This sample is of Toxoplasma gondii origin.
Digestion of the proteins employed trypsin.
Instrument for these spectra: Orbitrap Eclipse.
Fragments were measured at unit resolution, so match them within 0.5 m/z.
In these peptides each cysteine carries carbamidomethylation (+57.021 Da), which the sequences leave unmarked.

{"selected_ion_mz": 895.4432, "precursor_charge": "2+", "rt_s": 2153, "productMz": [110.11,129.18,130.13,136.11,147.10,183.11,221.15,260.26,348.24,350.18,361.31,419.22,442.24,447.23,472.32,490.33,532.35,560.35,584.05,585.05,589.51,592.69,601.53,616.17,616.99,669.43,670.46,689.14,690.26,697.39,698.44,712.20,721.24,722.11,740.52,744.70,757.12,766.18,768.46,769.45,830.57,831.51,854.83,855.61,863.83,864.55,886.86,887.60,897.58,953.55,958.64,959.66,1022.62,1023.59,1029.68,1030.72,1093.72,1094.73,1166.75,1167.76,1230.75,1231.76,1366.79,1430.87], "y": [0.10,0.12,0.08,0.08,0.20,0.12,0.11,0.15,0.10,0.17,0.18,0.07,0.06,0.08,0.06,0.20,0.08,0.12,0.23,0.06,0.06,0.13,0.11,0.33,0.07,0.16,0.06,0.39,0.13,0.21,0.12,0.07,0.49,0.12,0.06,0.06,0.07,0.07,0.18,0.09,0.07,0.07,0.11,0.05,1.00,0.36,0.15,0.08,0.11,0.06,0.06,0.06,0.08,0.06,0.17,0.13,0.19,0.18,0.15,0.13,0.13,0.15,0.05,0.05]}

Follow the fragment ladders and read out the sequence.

The precursor appears at m/z 895.4432 with charge 2+; its neutral mass is 1788.872 Da.

y series, C-terminal residue first, counted from water plus a proton (19.018):
y1 147.10: +128.08 = K/Q
y2 260.26: +113.16 = L/I
y3 361.31: +101.05 = T
y4 490.33: +129.02 = E
y5 589.51: +99.18 = V
y 1022.62: +433.11 = a stretch of undetermined residues
y 1093.72: +71.10 = A
y 1230.75: +137.03 = H
The gap from the last y ion to the whole peptide (MH+) is 559.13, which corresponds to a stretch of undetermined residues

b series from the N-terminal end, starting value H+ (1.007):
b2 221.15: +220.14 = maybe G + Y; order not shown
b3 350.18: +129.03 = E
b4 447.23: +97.05 = P
b5 560.35: +113.12 = L/I
b6 697.39: +137.04 = H
b7 768.46: +71.07 = A
b9 953.55: +185.09 = maybe A + N, or G + K/Q; order not shown

Across the two ladders, b 953.55 to the complement of y 589.51: 247.83 = maybe F + T, or M(+15.99) + T; order not shown

Combined: [220.14]EPLHA[185.09][247.83]VETL(K/Q). These steps give only the mass of each gap. L stands for leucine or isoleucine, which have the same mass.

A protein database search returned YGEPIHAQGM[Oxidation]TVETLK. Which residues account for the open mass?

The gap of 220.14 is YG, calculated 220.085.
The gap of 185.09 is QG, calculated 185.080.
The gap of 247.83 is M[Oxidation]T, calculated 248.083.
The whole peptide comes to 1788.872 Da, against 1788.872 measured.

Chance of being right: 99%
Fragment matches: 147.10 -> y(1); 260.26 -> y(2); 361.31 -> y(3); 490.33 -> y(4); 589.51 -> y(5); 1022.62 -> y(9); 1093.72 -> y(10); 1230.75 -> y(11); 616.17 -> y(11)^2; 721.24 -> y(13)^2; 221.15 -> b(2); 350.18 -> b(3); 447.23 -> b(4); 560.35 -> b(5); 697.39 -> b(6); 768.46 -> b(7); 953.55 -> b(9); 601.53 -> b(11)^2; 129.18 -> y(1)-H2O; 472.32 -> y(4)-H2O; 419.22 -> a(4); 532.35 -> a(5); 669.43 -> a(6); 740.52 -> a(7); 110.11 -> Imm-H; 698.44 -> b(6) 13C; 769.45 -> b(7) 13C; 1023.59 -> y(9) 13C